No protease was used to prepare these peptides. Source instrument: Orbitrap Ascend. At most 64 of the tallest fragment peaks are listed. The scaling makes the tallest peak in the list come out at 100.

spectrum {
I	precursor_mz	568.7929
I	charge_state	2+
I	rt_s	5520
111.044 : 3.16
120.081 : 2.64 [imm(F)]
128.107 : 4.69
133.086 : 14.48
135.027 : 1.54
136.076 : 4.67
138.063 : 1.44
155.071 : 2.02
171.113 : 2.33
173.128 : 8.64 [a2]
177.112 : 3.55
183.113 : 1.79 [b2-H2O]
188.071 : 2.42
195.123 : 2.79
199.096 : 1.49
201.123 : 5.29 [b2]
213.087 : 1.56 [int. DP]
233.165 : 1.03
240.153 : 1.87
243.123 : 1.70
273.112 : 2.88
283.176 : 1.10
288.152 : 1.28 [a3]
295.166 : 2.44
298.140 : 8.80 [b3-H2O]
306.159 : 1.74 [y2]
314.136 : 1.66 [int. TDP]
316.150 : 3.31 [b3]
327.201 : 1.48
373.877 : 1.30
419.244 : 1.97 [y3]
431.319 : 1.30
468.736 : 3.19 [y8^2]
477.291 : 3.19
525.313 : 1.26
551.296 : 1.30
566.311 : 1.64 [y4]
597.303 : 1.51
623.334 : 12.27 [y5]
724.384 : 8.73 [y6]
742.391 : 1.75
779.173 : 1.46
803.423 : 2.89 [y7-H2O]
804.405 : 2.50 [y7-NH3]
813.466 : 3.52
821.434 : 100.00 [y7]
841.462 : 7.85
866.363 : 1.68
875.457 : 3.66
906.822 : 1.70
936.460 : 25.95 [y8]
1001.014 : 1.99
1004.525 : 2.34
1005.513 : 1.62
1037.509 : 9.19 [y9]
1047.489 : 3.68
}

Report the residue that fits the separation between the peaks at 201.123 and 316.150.
They sit 115.027 apart, and that matches aspartate (D) (residue mass 115.027).

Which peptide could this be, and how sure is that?
VTDPTGFLRM
Assignment confidence: near certain

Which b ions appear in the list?
b2 and b3.